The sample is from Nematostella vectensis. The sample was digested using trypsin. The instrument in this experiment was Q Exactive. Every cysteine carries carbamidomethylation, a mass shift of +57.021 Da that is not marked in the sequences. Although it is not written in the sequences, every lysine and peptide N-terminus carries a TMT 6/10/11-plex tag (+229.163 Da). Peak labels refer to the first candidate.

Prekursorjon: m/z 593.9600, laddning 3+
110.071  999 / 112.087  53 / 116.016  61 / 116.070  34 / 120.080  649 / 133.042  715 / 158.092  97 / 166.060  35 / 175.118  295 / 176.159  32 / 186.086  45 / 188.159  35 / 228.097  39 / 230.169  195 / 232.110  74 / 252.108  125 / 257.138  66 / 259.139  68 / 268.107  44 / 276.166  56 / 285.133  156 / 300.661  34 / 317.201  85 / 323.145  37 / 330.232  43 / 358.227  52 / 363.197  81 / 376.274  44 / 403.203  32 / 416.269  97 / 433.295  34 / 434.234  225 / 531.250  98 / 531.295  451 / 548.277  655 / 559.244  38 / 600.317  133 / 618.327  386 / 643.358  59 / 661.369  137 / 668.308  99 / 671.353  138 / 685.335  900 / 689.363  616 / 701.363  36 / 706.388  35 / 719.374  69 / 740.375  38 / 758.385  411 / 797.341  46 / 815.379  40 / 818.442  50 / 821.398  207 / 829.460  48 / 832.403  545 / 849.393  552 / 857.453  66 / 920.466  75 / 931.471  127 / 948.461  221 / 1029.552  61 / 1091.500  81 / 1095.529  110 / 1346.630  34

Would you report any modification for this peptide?
None.

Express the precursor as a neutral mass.
A neutral mass of 1778.858 Da follows from (m/z − 1.00728) × 3.

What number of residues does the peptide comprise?
Peptide length = 14 residues.

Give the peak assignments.
mz,ion
110.071,imm. H
685.335,y6
133.042,imm. C(cam)
548.277,y5
120.080,imm. F
689.363,b5
849.393,b6
832.403,y7
531.295,b3
618.327,b4
175.118,y1
434.234,y4
948.461,b7
821.398,a6
230.169,cleaved tag
285.133,internal-FH
671.353,b5-H2O
661.369,a5
600.317,b4-H2O
931.471,y8
252.108,internal-HN
1095.529,b8
668.308,y6-NH3
531.250,y5-NH3
416.269,b2
158.092,y1-NH3
317.201,b1
363.197,y3
1091.500,y9
920.466,a7
259.139,y2-NH3
257.138,internal-FH-CO
276.166,y2
112.087,imm. R-NH3
186.086,internal-NA
815.379,y7-NH3
323.145,internal-HNA
1346.630,b10

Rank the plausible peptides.
SVDSACVFHNASTR [secure]